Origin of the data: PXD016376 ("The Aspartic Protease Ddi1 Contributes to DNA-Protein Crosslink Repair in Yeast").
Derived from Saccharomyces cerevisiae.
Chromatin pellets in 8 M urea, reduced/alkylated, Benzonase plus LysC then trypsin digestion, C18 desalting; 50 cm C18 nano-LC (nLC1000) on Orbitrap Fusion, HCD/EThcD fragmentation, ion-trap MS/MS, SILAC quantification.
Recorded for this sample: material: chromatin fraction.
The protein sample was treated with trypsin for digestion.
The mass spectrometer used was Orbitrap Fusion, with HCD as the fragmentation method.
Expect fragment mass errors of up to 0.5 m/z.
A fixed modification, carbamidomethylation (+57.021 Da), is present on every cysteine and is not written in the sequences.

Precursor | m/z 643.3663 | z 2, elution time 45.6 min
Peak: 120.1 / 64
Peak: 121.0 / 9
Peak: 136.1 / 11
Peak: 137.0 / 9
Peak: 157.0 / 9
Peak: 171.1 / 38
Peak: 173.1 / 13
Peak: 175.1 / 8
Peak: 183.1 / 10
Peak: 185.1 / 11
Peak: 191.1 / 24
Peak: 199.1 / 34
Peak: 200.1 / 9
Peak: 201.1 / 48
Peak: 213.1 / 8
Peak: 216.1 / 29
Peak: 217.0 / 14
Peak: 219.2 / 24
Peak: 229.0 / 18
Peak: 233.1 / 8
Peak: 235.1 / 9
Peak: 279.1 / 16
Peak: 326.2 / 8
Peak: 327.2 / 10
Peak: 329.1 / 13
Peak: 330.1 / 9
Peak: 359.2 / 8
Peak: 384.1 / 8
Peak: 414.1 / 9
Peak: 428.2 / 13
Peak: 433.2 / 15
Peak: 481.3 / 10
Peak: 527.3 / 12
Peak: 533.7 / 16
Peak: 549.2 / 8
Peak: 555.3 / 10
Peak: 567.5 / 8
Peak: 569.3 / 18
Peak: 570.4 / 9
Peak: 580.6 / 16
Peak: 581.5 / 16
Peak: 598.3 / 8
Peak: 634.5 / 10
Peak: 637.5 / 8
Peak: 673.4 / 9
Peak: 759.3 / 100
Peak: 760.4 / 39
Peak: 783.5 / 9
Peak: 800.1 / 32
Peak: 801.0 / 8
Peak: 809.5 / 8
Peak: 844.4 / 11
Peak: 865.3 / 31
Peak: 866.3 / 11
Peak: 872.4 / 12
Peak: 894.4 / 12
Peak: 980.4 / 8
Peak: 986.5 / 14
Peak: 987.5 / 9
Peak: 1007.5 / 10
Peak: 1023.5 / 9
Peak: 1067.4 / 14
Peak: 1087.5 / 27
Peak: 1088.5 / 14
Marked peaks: 279.1 = y(2); 549.2 = y(4); 759.3 = y(6); 872.4 = y(7); 986.5 = y(8); 1087.5 = y(9); 199.1 = b(2); 414.1 = b(4); 527.3 = b(5); 1007.5 = b(9); 171.1 = a(2); 634.5 = parent-H2O(2+); 136.1 = Y immonium; 760.4 = y(6)+i; 987.5 = y(8)+i; 1088.5 = y(9)+i
Peptide: VVTNLPIRNPY, probability 99%
Modified residues: none | Molecular formula: C59H96N16O16 | Theoretical neutral mass: 1284.7190 Da | Mass error: -0.8 ppm | Explained intensity: 35% | Backbone bonds with an ion: 6 of 10 | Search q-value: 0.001 | From protein: RNA-binding protein MRN1 (MRN1, Q08925) | Cleavage: one end was not made by the enzyme | Residues whose order the peaks leave open: P6-I7, R8-N9, P10-Y11